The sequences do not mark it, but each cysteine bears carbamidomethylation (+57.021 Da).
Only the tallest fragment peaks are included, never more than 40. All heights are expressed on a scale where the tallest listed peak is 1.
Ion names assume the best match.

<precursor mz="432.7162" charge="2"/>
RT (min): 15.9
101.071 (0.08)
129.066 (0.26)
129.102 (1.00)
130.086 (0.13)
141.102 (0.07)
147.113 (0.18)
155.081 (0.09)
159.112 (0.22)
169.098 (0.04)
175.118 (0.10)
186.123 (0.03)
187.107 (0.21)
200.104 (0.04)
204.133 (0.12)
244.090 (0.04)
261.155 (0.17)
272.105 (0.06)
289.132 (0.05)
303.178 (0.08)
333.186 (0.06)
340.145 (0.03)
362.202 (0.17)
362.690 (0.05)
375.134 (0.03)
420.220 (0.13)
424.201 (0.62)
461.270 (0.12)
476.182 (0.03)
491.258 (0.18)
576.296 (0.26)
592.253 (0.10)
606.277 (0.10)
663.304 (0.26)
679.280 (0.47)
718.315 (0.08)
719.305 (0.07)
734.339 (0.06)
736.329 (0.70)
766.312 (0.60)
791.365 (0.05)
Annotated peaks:
147.113 → y1+ +K
204.133 → y2+ +G
261.155 → y3+ +G
362.202 → y4+ +T
461.270 → y5+ +V
576.296 → y6+ +D
736.329 → y7+ +C
289.132 → b2+ +KC
718.315 → b7+
129.102 → y1-H2O+
130.086 → y1-NH3+
186.123 → y2-H2O+
187.107 → y2-NH3+
719.305 → y7-NH3+
272.105 → b2-NH3+
424.201 → precursor-NH3++
375.134 → int. CDV
476.182 → int. CDVT
Candidates:
- KCDVTGGK (confidence 0.99)
Modified residues: only the fixed ones
Formula: C34H61N11O13S
Precursor error: +0.9 ppm
Matched intensity: 56%
Source protein: Integrin beta-8 (ITGB8, P26012)
Position in protein: 438-445
Taxon: Homo sapiens
Precursor neutral mass: 863.418 Da
Order taken from the database: none

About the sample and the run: The material is from Homo sapiens. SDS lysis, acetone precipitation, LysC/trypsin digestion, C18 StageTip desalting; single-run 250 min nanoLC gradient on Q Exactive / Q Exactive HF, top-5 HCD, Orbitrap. Sample conditions: material: primary fallopian tube epithelial cells. Cleaved with trypsin. Peptides were fragmented with HCD.